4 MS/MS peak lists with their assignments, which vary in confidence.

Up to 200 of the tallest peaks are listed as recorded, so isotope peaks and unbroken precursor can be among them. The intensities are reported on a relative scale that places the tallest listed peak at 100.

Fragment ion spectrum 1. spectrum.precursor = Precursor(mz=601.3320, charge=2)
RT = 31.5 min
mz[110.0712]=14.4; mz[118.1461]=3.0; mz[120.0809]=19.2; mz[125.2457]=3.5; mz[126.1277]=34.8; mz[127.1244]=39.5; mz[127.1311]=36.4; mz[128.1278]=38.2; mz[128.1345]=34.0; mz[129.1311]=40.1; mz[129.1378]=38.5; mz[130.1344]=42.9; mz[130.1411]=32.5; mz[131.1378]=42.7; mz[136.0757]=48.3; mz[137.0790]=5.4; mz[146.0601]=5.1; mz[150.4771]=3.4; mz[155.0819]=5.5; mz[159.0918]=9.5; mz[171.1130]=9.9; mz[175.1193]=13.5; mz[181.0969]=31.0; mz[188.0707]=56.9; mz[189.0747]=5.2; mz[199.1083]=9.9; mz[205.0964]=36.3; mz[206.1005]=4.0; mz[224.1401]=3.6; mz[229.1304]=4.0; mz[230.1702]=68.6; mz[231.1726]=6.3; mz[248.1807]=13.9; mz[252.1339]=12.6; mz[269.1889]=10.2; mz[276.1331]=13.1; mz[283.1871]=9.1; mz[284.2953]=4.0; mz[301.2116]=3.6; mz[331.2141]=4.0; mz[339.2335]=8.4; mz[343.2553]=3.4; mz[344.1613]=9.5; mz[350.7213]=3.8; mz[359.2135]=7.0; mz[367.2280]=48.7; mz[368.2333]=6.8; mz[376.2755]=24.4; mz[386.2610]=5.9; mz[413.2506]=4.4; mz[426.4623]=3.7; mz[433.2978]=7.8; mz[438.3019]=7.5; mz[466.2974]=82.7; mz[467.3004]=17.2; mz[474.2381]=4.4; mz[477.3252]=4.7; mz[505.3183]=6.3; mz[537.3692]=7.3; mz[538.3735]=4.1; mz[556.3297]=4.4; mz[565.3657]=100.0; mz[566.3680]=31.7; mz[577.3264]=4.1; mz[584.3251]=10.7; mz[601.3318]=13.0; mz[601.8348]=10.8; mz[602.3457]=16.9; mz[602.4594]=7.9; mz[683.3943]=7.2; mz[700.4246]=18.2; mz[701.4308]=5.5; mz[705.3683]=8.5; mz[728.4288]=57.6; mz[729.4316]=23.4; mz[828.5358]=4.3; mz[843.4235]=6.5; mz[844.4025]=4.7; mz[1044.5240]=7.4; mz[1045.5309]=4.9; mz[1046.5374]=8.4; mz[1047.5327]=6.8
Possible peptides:
1. (tmt)-HVVYPTAW (0.99)
Modifications: a TMT 6/10/11-plex tag on the N-terminus
Chemical formula: C56[13C]4H85N12[15N]O13
Error: +0.0 ppm
Precursor neutral mass: 1200.649 Da
Specificity: one end was not made by the enzyme
Assigned peaks: {"110.0712": "H immonium", "126.1277": "tag reporter", "127.1244": "tag reporter", "127.1311": "tag reporter", "128.1278": "tag reporter", "128.1345": "tag reporter", "129.1311": "tag reporter", "129.1378": "tag reporter", "130.1344": "tag reporter", "130.1411": "tag reporter", "131.1378": "tag reporter", "136.0757": "Y immonium", "137.0790": "Y immonium isotope", "159.0918": "W immonium", "171.1130": "int PT-CO", "181.0969": "int PT-H2O", "199.1083": "int PT", "205.0964": "y1", "206.1005": "y1 isotope", "230.1702": "whole tag", "231.1726": "whole tag isotope", "276.1331": "y2", "339.2335": "a1", "367.2280": "b1", "368.2333": "b1 isotope", "413.2506": "b5(2+)", "438.3019": "a2", "466.2974": "b2", "467.3004": "b2 isotope", "474.2381": "y4", "537.3692": "a3", "538.3735": "a3 isotope", "565.3657": "b3", "566.3680": "b3 isotope", "601.3318": "p(2+)", "601.8348": "p(2+) isotope", "728.4288": "b4", "729.4316": "b4 isotope"}

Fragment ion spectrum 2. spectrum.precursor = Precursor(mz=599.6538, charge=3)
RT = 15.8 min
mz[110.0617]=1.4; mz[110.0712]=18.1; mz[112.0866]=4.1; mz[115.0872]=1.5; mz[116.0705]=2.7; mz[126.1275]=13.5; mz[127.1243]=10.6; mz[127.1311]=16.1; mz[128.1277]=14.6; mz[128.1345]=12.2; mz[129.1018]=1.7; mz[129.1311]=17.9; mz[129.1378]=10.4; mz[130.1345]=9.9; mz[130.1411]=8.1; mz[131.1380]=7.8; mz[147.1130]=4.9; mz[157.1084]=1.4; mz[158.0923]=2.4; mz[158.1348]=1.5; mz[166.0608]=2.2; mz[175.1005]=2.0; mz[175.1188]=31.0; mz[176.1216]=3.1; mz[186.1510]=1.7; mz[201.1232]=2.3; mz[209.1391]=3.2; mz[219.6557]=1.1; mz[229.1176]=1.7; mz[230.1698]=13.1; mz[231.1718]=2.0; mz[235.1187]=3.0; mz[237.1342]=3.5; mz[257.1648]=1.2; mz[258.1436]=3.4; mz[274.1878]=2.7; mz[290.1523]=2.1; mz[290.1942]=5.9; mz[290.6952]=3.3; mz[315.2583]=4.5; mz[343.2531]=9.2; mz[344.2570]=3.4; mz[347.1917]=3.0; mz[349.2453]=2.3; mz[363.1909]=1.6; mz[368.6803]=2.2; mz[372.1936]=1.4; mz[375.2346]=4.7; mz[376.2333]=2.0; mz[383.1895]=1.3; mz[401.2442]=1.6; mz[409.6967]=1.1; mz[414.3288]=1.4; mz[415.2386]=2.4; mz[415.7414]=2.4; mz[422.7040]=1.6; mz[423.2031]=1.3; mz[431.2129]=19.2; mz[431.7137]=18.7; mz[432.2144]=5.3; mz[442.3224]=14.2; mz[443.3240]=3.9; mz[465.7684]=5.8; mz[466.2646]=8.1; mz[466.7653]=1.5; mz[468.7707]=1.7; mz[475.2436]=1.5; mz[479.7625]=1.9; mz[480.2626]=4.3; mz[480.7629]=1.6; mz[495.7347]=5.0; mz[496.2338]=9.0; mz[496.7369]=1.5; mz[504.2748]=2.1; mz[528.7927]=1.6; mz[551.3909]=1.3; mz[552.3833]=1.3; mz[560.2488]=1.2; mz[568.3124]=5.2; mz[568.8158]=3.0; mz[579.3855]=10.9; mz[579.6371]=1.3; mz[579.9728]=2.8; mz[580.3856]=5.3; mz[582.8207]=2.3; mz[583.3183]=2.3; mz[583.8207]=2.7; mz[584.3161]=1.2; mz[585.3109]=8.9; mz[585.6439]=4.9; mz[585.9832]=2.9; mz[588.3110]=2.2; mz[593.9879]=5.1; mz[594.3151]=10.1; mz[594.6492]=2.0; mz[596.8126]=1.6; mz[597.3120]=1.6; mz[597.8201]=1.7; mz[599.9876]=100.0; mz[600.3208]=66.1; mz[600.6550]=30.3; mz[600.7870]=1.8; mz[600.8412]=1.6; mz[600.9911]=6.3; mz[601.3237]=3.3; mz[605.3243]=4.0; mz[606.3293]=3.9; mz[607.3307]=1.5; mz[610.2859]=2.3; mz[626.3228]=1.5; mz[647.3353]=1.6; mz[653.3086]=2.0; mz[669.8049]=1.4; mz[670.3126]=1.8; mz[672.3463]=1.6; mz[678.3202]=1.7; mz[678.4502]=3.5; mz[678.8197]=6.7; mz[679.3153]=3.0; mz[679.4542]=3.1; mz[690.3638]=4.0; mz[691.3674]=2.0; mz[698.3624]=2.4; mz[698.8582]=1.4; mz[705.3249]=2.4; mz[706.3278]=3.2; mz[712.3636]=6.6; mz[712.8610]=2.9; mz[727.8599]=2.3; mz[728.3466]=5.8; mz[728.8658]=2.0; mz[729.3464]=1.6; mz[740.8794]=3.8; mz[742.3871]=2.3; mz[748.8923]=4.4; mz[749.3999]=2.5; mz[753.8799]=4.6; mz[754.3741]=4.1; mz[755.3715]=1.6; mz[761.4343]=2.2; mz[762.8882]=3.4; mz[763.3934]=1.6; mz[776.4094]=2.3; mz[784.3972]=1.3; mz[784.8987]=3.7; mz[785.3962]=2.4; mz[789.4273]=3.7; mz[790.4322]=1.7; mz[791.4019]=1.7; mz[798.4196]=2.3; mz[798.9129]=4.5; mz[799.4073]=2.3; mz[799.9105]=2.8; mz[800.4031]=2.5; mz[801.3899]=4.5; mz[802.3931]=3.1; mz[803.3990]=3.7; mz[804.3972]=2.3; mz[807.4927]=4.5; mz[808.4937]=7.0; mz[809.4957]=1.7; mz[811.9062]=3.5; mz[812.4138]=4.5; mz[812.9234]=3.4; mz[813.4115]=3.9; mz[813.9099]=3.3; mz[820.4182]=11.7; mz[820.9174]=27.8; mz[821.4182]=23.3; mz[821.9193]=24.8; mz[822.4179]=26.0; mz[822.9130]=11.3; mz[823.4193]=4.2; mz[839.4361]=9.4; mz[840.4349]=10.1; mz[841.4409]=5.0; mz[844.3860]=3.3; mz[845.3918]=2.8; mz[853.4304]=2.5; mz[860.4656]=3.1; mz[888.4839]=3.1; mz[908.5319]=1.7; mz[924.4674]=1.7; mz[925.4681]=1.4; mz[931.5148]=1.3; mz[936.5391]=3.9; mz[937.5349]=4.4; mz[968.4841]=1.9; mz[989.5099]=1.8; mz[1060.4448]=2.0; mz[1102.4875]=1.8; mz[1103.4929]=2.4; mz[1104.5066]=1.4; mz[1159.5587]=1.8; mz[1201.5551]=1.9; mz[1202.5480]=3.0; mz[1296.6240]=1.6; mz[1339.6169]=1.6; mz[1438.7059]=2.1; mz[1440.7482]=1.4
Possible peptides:
1. (tmt)-LVHVEEPHTETVR + a sodium ion in place of a proton (+21.982 Da) (site open) (0.90)
Precursor neutral mass: 1795.940 Da
Assigned peaks: {"110.0712": "H immonium", "112.0866": "R-NH3 immonium", "126.1275": "tag reporter", "127.1243": "tag reporter", "127.1311": "tag reporter", "128.1277": "tag reporter", "128.1345": "tag reporter", "129.1311": "tag reporter", "129.1378": "tag reporter", "130.1345": "tag reporter", "130.1411": "tag reporter", "131.1380": "tag reporter", "157.1084": "y1-H2O", "158.0923": "y1-NH3", "175.1188": "y1", "176.1216": "y1 isotope", "230.1698": "whole tag", "231.1718": "whole tag isotope", "274.1878": "y2", "290.1942": "b3(2+)", "290.6952": "b3(2+) isotope", "315.2583": "a1", "343.2531": "b1", "344.2570": "b1 isotope", "375.2346": "y3", "414.3288": "a2", "431.2129": "int TETV", "432.2144": "int TETV isotope", "442.3224": "b2", "443.3240": "b2 isotope", "479.7625": "b6(2+)", "495.7347": "y8(2+)", "504.2748": "y4", "551.3909": "a3", "579.3855": "b3", "580.3856": "b3 isotope", "596.8126": "b8(2+)", "597.3120": "b8(2+) isotope", "605.3243": "y5", "647.3353": "b9(2+)", "669.8049": "y11-NH3(2+)", "670.3126": "y11-NH3(2+) isotope", "678.3202": "y11(2+)", "678.4502": "b4", "679.4542": "b4 isotope", "727.8599": "y12(2+)", "742.3871": "y6", "807.4927": "b5", "839.4361": "y7", "840.4349": "y7 isotope", "841.4409": "y7 2nd isotope", "1201.5551": "y10-NH3"}

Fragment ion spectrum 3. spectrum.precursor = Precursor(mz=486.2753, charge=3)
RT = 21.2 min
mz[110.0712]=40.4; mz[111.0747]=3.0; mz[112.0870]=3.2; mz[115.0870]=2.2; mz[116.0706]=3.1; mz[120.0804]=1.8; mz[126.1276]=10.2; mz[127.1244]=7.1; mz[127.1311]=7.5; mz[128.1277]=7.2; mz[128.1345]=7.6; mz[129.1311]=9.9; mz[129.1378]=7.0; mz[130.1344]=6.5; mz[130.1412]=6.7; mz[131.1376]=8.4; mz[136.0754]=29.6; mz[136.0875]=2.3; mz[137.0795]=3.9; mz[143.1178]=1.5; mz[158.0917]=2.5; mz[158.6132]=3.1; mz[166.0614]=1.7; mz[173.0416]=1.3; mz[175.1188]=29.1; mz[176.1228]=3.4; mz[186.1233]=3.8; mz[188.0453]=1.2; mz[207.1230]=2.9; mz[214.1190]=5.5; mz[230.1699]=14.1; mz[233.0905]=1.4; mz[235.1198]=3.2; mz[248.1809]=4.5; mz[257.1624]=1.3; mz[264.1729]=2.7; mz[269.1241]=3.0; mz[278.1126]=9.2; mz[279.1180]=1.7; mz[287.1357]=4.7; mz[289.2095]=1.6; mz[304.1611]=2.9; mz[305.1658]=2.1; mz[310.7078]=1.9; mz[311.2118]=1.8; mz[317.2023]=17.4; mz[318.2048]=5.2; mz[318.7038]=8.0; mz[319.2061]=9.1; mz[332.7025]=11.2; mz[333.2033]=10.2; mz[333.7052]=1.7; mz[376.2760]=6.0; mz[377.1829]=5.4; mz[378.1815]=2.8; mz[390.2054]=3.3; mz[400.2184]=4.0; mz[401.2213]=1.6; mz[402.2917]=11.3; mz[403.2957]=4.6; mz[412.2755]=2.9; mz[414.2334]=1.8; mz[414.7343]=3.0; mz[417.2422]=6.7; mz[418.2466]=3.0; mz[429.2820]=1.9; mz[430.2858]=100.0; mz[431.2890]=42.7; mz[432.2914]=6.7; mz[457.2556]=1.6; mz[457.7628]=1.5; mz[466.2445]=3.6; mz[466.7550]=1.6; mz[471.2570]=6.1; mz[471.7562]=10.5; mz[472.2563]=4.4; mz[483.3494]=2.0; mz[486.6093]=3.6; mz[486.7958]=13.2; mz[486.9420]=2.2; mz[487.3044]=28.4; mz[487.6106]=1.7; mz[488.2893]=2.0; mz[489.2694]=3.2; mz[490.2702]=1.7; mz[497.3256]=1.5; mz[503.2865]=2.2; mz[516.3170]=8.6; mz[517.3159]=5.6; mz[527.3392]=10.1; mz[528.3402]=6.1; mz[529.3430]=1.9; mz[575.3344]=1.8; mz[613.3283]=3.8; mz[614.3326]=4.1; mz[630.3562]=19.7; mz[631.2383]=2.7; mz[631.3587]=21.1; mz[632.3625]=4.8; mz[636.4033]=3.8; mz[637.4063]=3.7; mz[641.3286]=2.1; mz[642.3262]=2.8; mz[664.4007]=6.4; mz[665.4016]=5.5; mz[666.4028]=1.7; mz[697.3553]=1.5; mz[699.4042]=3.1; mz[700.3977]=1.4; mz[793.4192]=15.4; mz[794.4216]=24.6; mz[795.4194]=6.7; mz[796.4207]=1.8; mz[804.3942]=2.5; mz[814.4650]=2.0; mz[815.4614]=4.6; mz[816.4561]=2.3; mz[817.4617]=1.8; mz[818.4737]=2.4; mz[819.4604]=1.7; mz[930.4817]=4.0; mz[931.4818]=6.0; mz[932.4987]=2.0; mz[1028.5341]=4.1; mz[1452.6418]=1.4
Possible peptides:
1. (tmt)-SLPHYNVIER (0.99)
Modifications: a TMT 6/10/11-plex tag on the N-terminus
Chemical formula: C63[13C]4H106N17[15N]O18
Error: +0.3 ppm
Precursor neutral mass: 1455.804 Da
Specificity: one end was not made by the enzyme
Assigned peaks: {"110.0712": "H immonium", "111.0747": "H immonium isotope", "112.0870": "R-NH3 immonium", "126.1276": "tag reporter", "127.1244": "tag reporter", "127.1311": "tag reporter", "128.1277": "tag reporter", "128.1345": "tag reporter", "129.1311": "tag reporter", "129.1378": "tag reporter", "130.1344": "tag reporter", "130.1412": "tag reporter", "131.1376": "tag reporter", "136.0754": "Y immonium", "137.0795": "Y immonium isotope", "158.0917": "y1-NH3", "175.1188": "y1", "176.1228": "y1 isotope", "186.1233": "int NV-CO", "207.1230": "int PH-CO", "214.1190": "int NV", "230.1699": "whole tag", "235.1198": "int PH", "278.1126": "int YN", "279.1180": "int YN isotope", "287.1357": "y2-NH3", "289.2095": "a1", "304.1611": "y2", "317.2023": "b1", "318.2048": "b1 isotope", "332.7025": "b4(2+)", "377.1829": "int YNV", "400.2184": "y3-NH3", "401.2213": "y3-NH3 isotope", "402.2917": "a2", "403.2957": "a2 isotope", "412.2755": "b2-H2O", "414.2334": "b5(2+)", "417.2422": "y3", "418.2466": "y3 isotope", "430.2858": "b2", "431.2890": "b2 isotope", "432.2914": "b2 2nd isotope", "471.2570": "b6(2+)", "516.3170": "y4", "517.3159": "y4 isotope", "527.3392": "b3", "528.3402": "b3 isotope", "529.3430": "b3 2nd isotope", "613.3283": "y5-NH3", "630.3562": "y5", "636.4033": "a4", "664.4007": "b4", "665.4016": "b4 isotope", "666.4028": "b4 2nd isotope", "793.4192": "y6", "930.4817": "y7"}

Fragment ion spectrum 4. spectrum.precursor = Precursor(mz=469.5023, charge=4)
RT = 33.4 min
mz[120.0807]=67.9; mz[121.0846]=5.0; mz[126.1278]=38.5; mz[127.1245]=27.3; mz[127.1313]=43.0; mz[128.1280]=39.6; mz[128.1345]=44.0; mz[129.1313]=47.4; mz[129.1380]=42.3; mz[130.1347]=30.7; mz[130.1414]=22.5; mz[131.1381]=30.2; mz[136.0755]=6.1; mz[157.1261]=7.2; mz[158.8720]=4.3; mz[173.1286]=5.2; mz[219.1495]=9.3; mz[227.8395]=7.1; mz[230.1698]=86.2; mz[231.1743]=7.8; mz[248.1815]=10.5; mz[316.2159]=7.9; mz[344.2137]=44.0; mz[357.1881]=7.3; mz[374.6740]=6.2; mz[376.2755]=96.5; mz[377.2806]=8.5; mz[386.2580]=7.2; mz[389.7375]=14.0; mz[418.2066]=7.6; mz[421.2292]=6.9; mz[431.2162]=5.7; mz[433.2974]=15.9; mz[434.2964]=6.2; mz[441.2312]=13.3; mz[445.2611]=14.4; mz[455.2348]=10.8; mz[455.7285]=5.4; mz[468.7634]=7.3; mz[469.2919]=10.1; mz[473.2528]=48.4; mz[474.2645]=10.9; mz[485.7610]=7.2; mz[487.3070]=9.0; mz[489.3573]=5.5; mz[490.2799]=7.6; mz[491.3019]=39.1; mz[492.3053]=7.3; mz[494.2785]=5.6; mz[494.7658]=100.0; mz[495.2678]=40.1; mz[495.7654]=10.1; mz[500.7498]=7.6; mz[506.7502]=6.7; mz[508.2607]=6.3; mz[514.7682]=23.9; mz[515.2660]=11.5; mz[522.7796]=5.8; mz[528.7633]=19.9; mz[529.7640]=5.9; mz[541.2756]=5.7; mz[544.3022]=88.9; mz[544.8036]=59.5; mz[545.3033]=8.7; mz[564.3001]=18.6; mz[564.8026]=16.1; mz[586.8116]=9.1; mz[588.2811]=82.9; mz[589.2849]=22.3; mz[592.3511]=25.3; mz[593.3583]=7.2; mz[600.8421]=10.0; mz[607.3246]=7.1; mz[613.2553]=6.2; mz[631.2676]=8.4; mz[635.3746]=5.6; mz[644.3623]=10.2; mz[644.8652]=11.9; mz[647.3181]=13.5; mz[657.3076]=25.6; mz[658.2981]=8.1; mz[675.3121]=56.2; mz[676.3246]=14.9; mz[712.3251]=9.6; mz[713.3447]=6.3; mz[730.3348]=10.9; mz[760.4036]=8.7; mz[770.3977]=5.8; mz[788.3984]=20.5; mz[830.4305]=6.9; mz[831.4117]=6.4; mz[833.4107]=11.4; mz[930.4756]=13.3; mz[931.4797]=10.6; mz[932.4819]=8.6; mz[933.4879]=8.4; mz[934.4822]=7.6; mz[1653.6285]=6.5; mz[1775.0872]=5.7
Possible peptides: no reliable match
Precursor neutral mass: 1873.980 Da

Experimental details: The biological source of the sample is Homo sapiens. The study characterizes the vitreous proteome and phosphoproteome of patients with idiopathic epiretinal membrane, compared with patients with idiopathic macular hole as controls, to find fibrosis-related biomarkers and therapeutic targets. Samples were TMT-labelled and pooled, with parallel reaction monitoring used for verification. The sample: material: vitreous humor. Enzymatic digestion was performed using trypsin. Precursors were fragmented using HCD; instrument: Orbitrap Exploris 480.